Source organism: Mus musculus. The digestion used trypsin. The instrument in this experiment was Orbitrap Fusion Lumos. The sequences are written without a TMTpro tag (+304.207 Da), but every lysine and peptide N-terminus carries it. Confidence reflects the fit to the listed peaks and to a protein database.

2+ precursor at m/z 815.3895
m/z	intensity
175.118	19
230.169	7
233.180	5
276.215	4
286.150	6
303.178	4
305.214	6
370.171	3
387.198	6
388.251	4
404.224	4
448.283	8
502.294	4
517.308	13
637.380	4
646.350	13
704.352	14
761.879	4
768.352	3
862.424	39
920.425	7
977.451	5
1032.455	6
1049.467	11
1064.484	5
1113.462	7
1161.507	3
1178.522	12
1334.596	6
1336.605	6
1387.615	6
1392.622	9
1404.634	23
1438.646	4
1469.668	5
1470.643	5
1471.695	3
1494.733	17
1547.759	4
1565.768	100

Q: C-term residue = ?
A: The residue is arginine (R).

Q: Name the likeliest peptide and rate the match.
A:
- M[+15.9949]NSDSEELTQR (confident)

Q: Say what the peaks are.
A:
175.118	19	y1
230.169	7	unknown
233.180	5	unknown
276.215	4	unknown
286.150	6	y2-NH3
303.178	4	y2
305.214	6	intact tag
370.171	3	unknown
387.198	6	y3-NH3
388.251	4	unknown
404.224	4	y3
448.283	8	unknown
502.294	4	b2-CH4SO
517.308	13	y4
637.380	4	unknown
646.350	13	y5
704.352	14	b4-CH4SO
761.879	4	unknown
768.352	3	b4
862.424	39	y7
920.425	7	b6-CH4SO
977.451	5	y8
1032.455	6	unknown
1049.467	11	b7-CH4SO
1064.484	5	y9
1113.462	7	b7
1161.507	3	y10-NH3
1178.522	12	y10
1334.596	6	unknown
1336.605	6	unknown
1387.615	6	unknown
1392.622	9	unknown
1404.634	23	unknown
1438.646	4	unknown
1469.668	5	unknown
1470.643	5	unknown
1471.695	3	unknown
1494.733	17	unknown
1547.759	4	unknown
1565.768	100	unknown